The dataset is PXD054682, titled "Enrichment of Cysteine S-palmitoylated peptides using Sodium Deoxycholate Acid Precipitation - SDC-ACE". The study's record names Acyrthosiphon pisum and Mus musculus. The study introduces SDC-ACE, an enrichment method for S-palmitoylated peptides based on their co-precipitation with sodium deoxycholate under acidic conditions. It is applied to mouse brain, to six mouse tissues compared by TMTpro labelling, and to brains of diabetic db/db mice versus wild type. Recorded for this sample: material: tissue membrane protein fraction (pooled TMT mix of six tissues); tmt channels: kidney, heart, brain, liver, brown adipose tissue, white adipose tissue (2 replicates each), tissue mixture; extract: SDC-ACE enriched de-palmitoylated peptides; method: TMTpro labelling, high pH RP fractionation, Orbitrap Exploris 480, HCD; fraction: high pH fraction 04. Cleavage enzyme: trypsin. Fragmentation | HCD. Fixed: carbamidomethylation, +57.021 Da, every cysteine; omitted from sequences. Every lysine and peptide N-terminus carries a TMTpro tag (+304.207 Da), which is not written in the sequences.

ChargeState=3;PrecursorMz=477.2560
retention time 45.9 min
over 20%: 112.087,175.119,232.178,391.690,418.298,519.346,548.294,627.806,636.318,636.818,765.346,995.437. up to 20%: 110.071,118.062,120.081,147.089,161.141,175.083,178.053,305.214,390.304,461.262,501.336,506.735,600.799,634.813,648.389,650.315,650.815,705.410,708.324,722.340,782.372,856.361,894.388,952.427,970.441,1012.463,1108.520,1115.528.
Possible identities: {"LTEGCSFRR": "near certain, 99%"}
Modified residues: only the fixed ones; Elemental formula: C54[13C]7H101N17[15N]2O18S; Theoretical neutral mass: 1428.7468 Da; Error: -0.5 ppm; Explained intensity: 53%; Bond coverage: 5 of 8; Precursor neutral mass: 1428.746 Da
Fragment assignments:
imm. R-NH3 112.087
imm. F 120.081
y1+ 175.119
cleaved tag 305.214
a1+ 390.304
y6++ 391.690
b1+ 418.298
y3-NH3+ 461.262
b2-H2O+ 501.336
y8++ 506.735
b2+ 519.346
y4-NH3+ 548.294
b3+ 648.389
b4+ 705.410
y5-NH3+ 708.324
y6-NH3+ 765.346
y6+ 782.372
y7-NH3+ 894.388
y8-NH3+ 995.437
y8+ 1012.463